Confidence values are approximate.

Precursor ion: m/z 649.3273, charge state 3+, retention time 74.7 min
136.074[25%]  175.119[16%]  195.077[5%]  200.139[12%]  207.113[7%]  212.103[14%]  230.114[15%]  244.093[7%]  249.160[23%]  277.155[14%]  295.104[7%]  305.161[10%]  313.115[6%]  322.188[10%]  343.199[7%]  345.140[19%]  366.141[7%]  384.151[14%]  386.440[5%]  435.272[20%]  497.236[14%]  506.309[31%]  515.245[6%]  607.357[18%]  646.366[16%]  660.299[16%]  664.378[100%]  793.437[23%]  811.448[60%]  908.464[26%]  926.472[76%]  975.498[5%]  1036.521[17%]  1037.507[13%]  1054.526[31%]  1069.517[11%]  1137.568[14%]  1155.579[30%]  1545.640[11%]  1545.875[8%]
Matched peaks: 664.378: y6, 926.472: y8, 811.448: y7, 1054.526: y9, 506.309: y4, 1155.579: y10, 908.464: y8-H2O, 136.074: imm Y, 249.160: LY-CO internal, 793.437: y7-H2O, 435.272: y3, 345.140: TQD internal, 607.357: y5, 1036.521: y9-H2O, 175.119: y1, 646.366: y6-H2O, 660.299: b7-H2O, 230.114: TQ internal, 497.236: b6-H2O, 384.151: b5-H2O, 277.155: LY internal, 212.103: TQ-H2O internal, 1137.568: y10-H2O, 1037.507: y9-NH3, 305.161: y2-NH3, 322.188: y2, 244.093: QD internal, 343.199: ITQ internal, 515.245: b6, 313.115: b4-H2O
Peptide: GDGTALYITQDFGTAIFR [0.99]
Molecular formula: C88H132N22O28; Error: +1.0 ppm; Share of listed intensity explained: 90%

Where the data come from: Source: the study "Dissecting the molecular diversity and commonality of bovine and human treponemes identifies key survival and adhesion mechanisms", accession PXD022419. Recorded for this sample: organism: Treponema phagedenis; material: cell pellet. Digest: trypsin. Source instrument: Q Exactive.